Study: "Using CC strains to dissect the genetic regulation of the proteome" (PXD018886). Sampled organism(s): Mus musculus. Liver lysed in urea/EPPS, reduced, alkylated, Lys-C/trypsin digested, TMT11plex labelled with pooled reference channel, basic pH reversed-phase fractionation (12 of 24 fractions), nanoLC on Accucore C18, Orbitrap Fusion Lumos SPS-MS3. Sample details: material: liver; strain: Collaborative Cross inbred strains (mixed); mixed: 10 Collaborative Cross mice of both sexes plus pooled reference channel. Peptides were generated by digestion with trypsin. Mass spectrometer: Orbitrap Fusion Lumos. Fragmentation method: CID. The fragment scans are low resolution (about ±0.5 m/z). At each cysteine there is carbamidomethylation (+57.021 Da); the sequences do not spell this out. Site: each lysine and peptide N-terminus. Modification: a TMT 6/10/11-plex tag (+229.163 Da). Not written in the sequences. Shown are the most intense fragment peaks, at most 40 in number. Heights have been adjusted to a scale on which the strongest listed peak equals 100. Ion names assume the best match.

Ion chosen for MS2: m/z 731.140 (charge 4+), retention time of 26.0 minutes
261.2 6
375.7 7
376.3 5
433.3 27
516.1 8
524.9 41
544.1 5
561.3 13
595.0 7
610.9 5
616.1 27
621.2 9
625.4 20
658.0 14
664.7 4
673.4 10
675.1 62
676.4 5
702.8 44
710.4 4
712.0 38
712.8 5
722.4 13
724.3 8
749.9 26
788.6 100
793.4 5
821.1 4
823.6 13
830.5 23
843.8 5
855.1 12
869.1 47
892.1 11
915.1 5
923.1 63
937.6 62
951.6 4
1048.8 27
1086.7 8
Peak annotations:
y1 376.3
y2 433.3
y3 561.3
y5 788.6
y6 951.6
y7 1048.8
y7(2+) 524.9
y9(2+) 673.4
y16(2+) 1086.7
b6(2+) 610.9
b8(2+) 724.3
b10(2+) 869.1
b11(2+) 937.6
b11(3+) 625.4
b12(3+) 658.0
b13(3+) 712.0
b14(3+) 749.9
a2 722.4
b7(2+) or y4 675.1
b3-NH3 or b16(3+) 830.5
Candidate peptides:
1. YKPVCNQVECHPYLNQGK	confident, 99%
Theoretical neutral mass: 2920.5296 Da
Intensity explained: 69%
Organism: Mus musculus
Order taken from the database: Y1-K2, P3-N6, Q7-V8